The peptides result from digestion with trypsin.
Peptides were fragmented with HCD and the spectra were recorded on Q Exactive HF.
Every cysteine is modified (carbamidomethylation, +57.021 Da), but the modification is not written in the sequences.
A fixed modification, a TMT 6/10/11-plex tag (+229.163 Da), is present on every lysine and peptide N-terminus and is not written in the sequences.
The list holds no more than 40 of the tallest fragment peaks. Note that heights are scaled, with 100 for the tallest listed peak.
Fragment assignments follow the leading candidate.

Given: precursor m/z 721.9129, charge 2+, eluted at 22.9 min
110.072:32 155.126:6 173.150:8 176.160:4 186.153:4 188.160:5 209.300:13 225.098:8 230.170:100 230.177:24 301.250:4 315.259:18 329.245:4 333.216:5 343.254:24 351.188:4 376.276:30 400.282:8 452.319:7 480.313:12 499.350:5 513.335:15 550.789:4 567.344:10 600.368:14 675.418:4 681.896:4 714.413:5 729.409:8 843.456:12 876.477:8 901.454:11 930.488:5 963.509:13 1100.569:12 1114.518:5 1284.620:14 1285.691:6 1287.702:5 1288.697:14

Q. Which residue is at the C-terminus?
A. Lysine, i.e. K.

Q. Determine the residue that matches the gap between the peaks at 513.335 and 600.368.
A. The observed gap, 87.033, agrees with the residue mass of serine (S), 87.032.

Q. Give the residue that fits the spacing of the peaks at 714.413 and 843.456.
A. They sit 129.043 apart, and that matches glutamate (E) (residue mass 129.043).

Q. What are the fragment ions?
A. 376.28 [y1]; 513.34 [y2]; 600.37 [y3]; 729.41 [y4]; 876.48 [y5]; 963.51 [y6]; 1100.57 [y7]; 550.79 [y7^2]; 343.25 [b1]; 480.31 [b2]; 567.34 [b3]; 714.41 [b4]; 843.46 [b5]; 930.49 [b6]; 315.26 [a1]; 452.32 [a2]; 225.10 [HS internal]; 110.07 [immonium H]; 230.17 [intact tag]

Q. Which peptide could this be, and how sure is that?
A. {"LHSFESHK": "very high, 99%"}

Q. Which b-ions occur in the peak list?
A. b1, b2, b3, b4, b5 and b6.

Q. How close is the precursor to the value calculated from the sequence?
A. The expected m/z is 721.9114, making the error +2.0 ppm.

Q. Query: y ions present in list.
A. y1, y2, y3, y4, y5, y6 and y7.

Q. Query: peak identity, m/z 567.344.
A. mz=567.344; ion=b3; description=the first 3 residues (LHS), charge 1+